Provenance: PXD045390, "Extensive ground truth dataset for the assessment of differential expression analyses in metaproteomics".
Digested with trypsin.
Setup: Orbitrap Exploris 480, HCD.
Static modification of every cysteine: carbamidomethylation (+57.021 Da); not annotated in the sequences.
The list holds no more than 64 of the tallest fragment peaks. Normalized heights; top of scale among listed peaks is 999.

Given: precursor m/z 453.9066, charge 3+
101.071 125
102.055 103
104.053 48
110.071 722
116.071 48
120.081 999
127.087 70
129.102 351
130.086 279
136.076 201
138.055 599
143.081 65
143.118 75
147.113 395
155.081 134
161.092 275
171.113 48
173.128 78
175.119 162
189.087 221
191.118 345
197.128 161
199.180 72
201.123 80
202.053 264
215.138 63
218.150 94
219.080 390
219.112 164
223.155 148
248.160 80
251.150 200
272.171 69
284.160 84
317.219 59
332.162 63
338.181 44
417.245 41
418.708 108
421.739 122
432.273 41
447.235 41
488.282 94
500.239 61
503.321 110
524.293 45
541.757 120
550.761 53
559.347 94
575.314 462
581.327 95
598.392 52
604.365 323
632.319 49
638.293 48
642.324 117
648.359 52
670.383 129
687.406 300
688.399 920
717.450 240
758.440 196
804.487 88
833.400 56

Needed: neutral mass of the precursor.
1358.698 Da; that is (m/z − 1.00728) times 3.

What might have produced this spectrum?
1. HLLYDHGYTIK, probability 99%

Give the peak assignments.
[(110.071, "immonium H"), (147.113, "y(1)+"), (129.102, "y(1)-H2O+"), (130.086, "y(1)-NH3+"), (136.076, "immonium Y"), (251.150, "b(2)+"), (223.155, "a(2)+"), (541.757, "b(9)-H2O++"), (642.324, "b(5)+"), (418.708, "b(7)++"), (581.327, "y(5)+"), (500.239, "b(8)++"), (550.761, "b(9)++")]
Probable second peptide in the scan: FAQEIVAK, 2+, precursor 453.26. Ions: y(2)+ 218.150, b(2)+ 219.112, y(3)+ 317.219, y(5)+ 559.347, y(6)+ 687.406, y(7)+ 758.440